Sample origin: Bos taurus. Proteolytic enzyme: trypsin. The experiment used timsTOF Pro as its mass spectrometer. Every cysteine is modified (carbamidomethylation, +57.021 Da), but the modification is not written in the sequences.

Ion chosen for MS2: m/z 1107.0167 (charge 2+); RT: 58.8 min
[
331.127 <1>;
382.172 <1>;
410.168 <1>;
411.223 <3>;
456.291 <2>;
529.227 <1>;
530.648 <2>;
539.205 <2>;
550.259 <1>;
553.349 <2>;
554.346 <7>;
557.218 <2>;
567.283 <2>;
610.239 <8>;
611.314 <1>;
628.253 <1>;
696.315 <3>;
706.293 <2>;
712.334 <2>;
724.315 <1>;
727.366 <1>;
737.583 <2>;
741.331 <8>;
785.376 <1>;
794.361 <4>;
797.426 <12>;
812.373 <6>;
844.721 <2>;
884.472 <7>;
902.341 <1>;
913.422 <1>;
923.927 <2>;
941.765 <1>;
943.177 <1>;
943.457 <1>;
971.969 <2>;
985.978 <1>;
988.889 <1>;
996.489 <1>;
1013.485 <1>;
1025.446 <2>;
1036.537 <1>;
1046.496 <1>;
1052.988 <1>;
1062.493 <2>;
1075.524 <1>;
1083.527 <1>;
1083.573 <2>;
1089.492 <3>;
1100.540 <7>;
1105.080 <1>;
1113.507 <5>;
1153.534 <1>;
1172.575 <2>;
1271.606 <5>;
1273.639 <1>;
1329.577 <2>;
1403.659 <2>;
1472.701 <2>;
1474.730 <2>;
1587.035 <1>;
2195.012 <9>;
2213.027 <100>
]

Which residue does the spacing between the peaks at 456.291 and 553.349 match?
Measured gap 97.058 versus residue mass 97.053: a match to proline (P).

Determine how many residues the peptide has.
Length: 21 residues.

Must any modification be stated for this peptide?
Yes: oxidation on M16.

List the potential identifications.
ENSPEALAETASESPM[Oxidation]PPLAR
Certainty: 0.99
Alternative assignments: none in contention

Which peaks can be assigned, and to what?
precursor 2213.027
y7 797.426
b7 741.331
b6-H2O 610.239
y10 1100.540
y8 884.472
b8 812.373
b11 1113.507
b8-H2O 794.361
internal PEAL 411.223
b5 557.218
b13 1329.577
y5 553.349
b10-NH3 1025.446
y14 1472.701
y4 456.291
b5-H2O 539.205
y9-NH3 996.489
a5 529.227
b4-H2O 410.168
b7-NH3 724.315
y10-NH3 1083.527
b6 628.253
y10-CH4SO 1036.537
b3 331.127